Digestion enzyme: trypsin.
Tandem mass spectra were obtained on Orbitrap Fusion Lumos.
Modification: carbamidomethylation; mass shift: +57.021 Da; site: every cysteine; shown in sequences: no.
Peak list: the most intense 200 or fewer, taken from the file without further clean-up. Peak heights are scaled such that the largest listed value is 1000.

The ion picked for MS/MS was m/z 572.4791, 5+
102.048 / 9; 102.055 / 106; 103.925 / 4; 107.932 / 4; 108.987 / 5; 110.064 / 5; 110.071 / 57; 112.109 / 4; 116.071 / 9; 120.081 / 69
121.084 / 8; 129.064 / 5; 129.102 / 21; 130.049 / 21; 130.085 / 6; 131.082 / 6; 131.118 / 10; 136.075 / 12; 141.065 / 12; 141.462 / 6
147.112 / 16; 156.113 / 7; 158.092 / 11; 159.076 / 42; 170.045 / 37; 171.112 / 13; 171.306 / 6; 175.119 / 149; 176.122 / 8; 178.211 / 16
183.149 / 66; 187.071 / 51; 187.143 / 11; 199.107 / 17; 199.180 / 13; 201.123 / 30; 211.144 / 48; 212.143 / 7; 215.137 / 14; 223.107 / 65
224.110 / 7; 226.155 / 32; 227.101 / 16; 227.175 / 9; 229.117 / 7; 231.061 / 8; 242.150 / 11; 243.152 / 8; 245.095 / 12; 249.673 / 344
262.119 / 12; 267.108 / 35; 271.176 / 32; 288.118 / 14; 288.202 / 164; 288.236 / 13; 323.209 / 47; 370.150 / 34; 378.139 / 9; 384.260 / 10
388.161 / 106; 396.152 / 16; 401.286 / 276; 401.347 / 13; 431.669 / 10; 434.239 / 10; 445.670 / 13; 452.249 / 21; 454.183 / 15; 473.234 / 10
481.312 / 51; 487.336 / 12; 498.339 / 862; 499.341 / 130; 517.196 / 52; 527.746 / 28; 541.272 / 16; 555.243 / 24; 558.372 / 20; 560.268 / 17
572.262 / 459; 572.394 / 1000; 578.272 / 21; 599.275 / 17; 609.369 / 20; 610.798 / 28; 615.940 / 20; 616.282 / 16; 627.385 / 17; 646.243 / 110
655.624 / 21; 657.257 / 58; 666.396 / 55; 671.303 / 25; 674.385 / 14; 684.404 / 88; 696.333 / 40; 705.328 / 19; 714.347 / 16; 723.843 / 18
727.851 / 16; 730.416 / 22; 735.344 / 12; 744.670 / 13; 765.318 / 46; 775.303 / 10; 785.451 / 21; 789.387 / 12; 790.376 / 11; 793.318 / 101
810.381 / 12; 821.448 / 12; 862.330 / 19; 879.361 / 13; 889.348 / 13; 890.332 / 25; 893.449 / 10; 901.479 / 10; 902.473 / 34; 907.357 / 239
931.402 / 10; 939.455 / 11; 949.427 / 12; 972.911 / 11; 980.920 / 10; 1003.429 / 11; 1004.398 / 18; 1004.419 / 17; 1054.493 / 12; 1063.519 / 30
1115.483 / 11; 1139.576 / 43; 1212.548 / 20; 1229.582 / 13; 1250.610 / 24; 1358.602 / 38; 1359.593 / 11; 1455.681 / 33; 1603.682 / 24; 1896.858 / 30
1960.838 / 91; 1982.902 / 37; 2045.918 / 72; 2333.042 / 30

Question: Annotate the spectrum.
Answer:
| m/z | ion |
|---|---|
| 498.339 | y4+ |
| 249.673 | y4++ |
| 401.286 | y3+ |
| 907.357 | b7+ |
| 288.202 | y2+ |
| 175.119 | y1+ |
| 499.341 | y4+ 13C |
| 646.243 | b5+ |
| 102.055 | immonium E |
| 388.161 | b3+ |
| 793.318 | b6+ |
| 1960.838 | b16+ |
| 684.404 | y6+ |
| 120.081 | immonium F |
| 183.149 | internal-PL-CO |
| 223.107 | a2+ |
| 110.071 | immonium H |
| 666.396 | y6-H2O+ |
| 187.071 | internal-GE |
| 481.312 | y4-NH3+ |
| 211.144 | internal-PL |
| 323.209 | internal-PPK |
| 765.318 | a6+ |
| 159.076 | internal-TG |
| 696.333 | internal-PPKEPM[Oxidation] |
| 1358.602 | b11+ |
| 267.108 | internal-HE |
| 370.150 | b3-H2O+ |
| 226.155 | internal-PK |
| 271.176 | y2-NH3+ |
| 201.123 | internal-DI-CO |
| 890.332 | b7-NH3+ |
| 785.451 | y7+ |
| 452.249 | internal-PPKE |
| 615.940 | b15+++ |
| 609.369 | y5-H2O+ |
| 627.385 | y5+ |
| 199.107 | internal-EP-CO |
| 1004.419 | b8+ |
| 396.152 | internal-HEE |
| 227.101 | internal-EP |
| 454.183 | b7++ |
| 288.118 | internal-TGE |
| 215.137 | internal-IT |
| 744.670 | b19+++ |
| 199.180 | internal-LI-CO |
| 879.361 | a7+ |
| 889.348 | b7-H2O+ |
| 445.670 | b7-NH3++ |
| 262.119 | internal-FN |
| 136.075 | immonium Y |
| 245.095 | internal-PM[Oxidation] |
| 141.065 | internal-TG-H2O |
| 158.092 | y1-NH3+ |
| 187.143 | internal-IT-CO |
| 775.303 | b6-H2O+ |
| 980.920 | b16++ |
| 384.260 | y3-NH3+ |
| 227.175 | internal-LI |
| 378.139 | internal-HEE-H2O |
| 231.061 | internal-DD |
| 176.122 | y1+ 13C |
| 121.084 | immonium F 13C |
| 229.117 | internal-DI |
| 224.110 | a2+ 13C |
| 131.082 | internal-TG-CO |

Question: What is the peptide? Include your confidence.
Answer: SYHEEFNPPKEPM[Oxidation]KDDITGEPLIR
Chance of being right: 0.99
Other possibilities: -

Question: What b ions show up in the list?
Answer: b3, b5, b6, b7, b8, b11, b15, b16 and b19.